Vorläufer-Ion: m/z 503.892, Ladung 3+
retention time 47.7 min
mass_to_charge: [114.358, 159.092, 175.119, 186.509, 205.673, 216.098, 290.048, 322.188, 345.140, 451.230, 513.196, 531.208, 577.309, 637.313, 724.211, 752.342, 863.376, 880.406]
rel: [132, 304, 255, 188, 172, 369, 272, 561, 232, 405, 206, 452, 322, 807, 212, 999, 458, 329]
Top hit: SQEADVQDWEFR
How sure: high
Monoisotopic mass: 1508.6532 Da
Matched intensity: 81%
Observed mass: 1508.654 Da
Explained peaks:
m/z 159.092: immonium W
m/z 175.119: y1
m/z 216.098: b2
m/z 322.188: y2
m/z 345.140: b3
m/z 451.230: y3
m/z 513.196: b5-H2O
m/z 531.208: b5
m/z 637.313: y4
m/z 752.342: y5
m/z 863.376: y6-NH3
m/z 880.406: y6

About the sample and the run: Organism of origin: Homo sapiens. Sample conditions: strain: HAP1; material: cells; genotype: ADO knockout, transfected with JUNB-FLAG plasmid; health: chronic myelogenous leukemia derived cell line; treatment: non-targeting control siRNA; dose: 25 nM siRNA; medium: IMDM; extract: JUNB-FLAG immunoprecipitation (Flag-Trap), Arg-C digest. How were the spectra acquired? On Orbitrap Eclipse, using HCD.